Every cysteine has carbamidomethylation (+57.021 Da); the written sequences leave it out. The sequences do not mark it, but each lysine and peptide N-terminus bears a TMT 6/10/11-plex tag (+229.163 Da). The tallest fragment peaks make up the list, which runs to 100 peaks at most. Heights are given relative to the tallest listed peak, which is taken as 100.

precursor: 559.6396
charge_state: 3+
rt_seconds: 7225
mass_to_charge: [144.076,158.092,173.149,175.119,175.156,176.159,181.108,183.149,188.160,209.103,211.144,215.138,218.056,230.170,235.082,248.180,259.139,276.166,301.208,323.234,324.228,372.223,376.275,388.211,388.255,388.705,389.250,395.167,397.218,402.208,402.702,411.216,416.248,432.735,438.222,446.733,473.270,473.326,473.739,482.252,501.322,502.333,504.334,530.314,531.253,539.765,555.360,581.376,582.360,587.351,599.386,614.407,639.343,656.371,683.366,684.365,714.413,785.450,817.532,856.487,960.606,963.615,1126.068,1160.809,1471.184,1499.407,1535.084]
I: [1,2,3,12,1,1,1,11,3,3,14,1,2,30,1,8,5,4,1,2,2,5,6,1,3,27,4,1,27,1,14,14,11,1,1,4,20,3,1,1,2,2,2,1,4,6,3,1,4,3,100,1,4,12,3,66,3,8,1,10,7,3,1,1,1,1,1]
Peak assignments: 175.119 y1; 276.166 y2; 389.250 y3; 502.333 y4; 599.386 y5; 714.413 y6; 785.450 y7; 856.487 y8; 416.248 b1; 473.270 b2; 684.365 b4; 411.216 b5^2+; 446.733 b6^2+; 482.252 b7^2+; 539.765 b8^2+; 158.092 y1-17; 259.139 y2-17; 372.223 y3-17; 581.376 y5-18; 582.360 y5-17; 402.208 b5-18^2+; 402.702 b5-17^2+; 438.222 b6-17^2+; 473.739 b7-17^2+; 531.253 b8-17^2+; 388.255 a1; 656.371 a4; 181.108 HA-28 internal; 183.149 PI-28 internal; 209.103 HA internal; 211.144 PI internal; 215.138 IT internal; 324.228 PII internal; 395.167 HAAD internal; 230.170 intact tag
Proposed peptide: WGPNHAADPIITR
Posterior probability: 99%
Modified residues: only the fixed ones
Molecular formula: C73[13C]4H118N21[15N]O20
Precursor mass error: -1.6 ppm
Matched intensity: 75%
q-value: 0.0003
Protein: ADP-ribose pyrophosphatase, mitochondrial (NUDT9, Q9BW91)
Protein's organism: Homo sapiens
Observed mass: 1675.897 Da

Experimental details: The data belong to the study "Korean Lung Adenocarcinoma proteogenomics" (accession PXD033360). Organism(s): Homo sapiens. Conditions of this sample: material: lung tissue; clinical group: never-smoker lung adenocarcinoma without EGFR or ALK alteration; extract: tryptic peptides, high-pH reversed-phase fraction, global proteome; fraction: 21. The digesting enzyme was trypsin. Spectra were acquired by HCD fragmentation; the instrument was Q Exactive.